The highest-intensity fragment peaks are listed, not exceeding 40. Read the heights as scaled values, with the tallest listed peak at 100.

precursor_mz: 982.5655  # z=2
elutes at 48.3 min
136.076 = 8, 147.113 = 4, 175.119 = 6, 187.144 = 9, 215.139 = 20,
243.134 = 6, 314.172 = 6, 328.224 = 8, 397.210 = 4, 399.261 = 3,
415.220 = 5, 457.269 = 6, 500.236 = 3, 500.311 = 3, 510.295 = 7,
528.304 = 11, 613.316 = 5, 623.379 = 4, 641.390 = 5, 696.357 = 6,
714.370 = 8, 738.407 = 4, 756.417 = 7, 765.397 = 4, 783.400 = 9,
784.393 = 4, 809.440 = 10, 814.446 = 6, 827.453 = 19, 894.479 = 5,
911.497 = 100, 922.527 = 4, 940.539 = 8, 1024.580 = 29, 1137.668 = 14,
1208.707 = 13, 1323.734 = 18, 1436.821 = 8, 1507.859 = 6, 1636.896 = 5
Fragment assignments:
ion	m/z
y1	147.113
y7	814.446
y8	911.497
y9	1024.580
y10	1137.668
y11	1208.707
y12	1323.734
y13	1436.821
y14	1507.859
y15	1636.896
b2	215.139
b3	328.224
b4	457.269
b5	528.304
b6	641.390
b7	756.417
b8	827.453
b9	940.539
y8-17	894.479
b5-18	510.295
b6-18	623.379
b7-18	738.407
b8-18	809.440
b9-18	922.527
a2	187.144
a5	500.311
IE internal	243.134
IEA internal	314.172
Match: TLIEALDAILPPSRPTEK
Probability correct: 0.99
Modifications: none | Calculated mass: 1963.0990 Da | Intensity explained: 84% | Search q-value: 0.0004 | Precursor neutral mass: 1963.116 Da | Order not fixed by the main ion series: T1-L2, P12-E17

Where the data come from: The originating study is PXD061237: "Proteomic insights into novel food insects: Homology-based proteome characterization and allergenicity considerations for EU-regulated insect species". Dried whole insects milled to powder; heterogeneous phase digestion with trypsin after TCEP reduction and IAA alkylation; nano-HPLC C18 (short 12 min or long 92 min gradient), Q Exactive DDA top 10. Sample details: material: dried whole insect powder. For digestion, trypsin was used. Instrument used: Q Exactive HF.